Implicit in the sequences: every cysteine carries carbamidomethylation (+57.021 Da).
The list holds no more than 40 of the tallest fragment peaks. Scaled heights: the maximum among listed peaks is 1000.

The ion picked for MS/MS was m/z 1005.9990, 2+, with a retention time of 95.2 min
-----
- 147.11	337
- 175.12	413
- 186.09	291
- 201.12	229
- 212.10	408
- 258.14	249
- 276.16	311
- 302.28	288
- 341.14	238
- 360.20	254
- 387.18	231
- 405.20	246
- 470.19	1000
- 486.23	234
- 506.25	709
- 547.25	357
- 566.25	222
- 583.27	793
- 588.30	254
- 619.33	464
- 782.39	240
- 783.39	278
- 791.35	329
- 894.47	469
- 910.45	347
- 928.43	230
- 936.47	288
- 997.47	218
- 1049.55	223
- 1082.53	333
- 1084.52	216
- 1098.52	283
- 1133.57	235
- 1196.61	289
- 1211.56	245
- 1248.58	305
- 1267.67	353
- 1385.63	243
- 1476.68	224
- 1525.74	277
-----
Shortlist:
- NASNVEEAFLTM(ox)ASELIR	90%
Matched intensity: 20% | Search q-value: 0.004 | Source protein: Rab1A, RAB family GTPase (Rab1A, D7G118) | Protein positions: 154-171 | Observed mass: 2009.983 Da | Residues whose order the peaks leave open: N1-A2, S3-V5, T11-I17
What each peak is: 175.12 y1, 1267.67 y11, 186.09 b2, 1196.61 y10, 936.47 y8, 1525.74 y13, 486.23 b5, 1049.55 y9, 997.47 p-NH3 2+

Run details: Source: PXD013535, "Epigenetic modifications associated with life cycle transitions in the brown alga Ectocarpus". Sample species: Ectocarpus siliculosus. The study surveys histone post-translational modifications in the brown alga Ectocarpus by mass spectrometry of gel-purified histones. It combines this census with ChIP-seq and RNA-seq of sporophyte and gametophyte generations to relate histone marks to generation-biased gene expression. The deposited runs are identification runs. Recorded for this sample: strain: Ec32; material: histones from isolated nuclei; extract: acid-extracted histones, SDS-PAGE gel band, protease digest. Proteolysis was carried out with trypsin. Tandem mass spectra were obtained on Q Exactive HF-X by means of HCD fragmentation.